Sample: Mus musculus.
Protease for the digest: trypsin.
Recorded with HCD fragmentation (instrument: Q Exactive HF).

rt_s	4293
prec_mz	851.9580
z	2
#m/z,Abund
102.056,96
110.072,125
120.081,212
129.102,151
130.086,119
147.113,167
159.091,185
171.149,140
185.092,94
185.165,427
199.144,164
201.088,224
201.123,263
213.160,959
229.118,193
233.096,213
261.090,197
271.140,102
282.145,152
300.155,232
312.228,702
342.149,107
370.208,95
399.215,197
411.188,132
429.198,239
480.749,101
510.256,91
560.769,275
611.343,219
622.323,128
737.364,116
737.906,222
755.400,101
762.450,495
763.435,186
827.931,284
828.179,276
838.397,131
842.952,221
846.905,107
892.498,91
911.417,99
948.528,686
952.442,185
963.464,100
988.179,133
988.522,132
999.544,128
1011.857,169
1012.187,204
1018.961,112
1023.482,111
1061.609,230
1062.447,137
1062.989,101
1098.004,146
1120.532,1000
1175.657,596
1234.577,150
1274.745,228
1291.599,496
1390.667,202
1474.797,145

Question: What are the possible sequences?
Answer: EVAEVNLWGTVRTTK
Match probability: 99%

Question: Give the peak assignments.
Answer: a1 at 102.06; y1-H2O at 129.10; y1-NH3 at 130.09; y1 at 147.11; W immonium at 159.09; a2 at 201.12; b2 at 229.12; b3-H2O at 282.15; b3 at 300.16; b4-H2O at 411.19; b4 at 429.20; b5-H2O at 510.26; y13++ at 737.91; b7 at 755.40; y7 at 762.45; precursor-H2O++ at 842.95; y8 at 948.53; y9 at 1061.61; y10 at 1175.66; y13 at 1474.80

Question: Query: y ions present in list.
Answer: y1, y7, y8, y9, y10 and y13.

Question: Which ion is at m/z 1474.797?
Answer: m/z 1474.797 is assigned as y13, that is, the last 13 residues (AEVNLWGTVRTTK), charge 1+.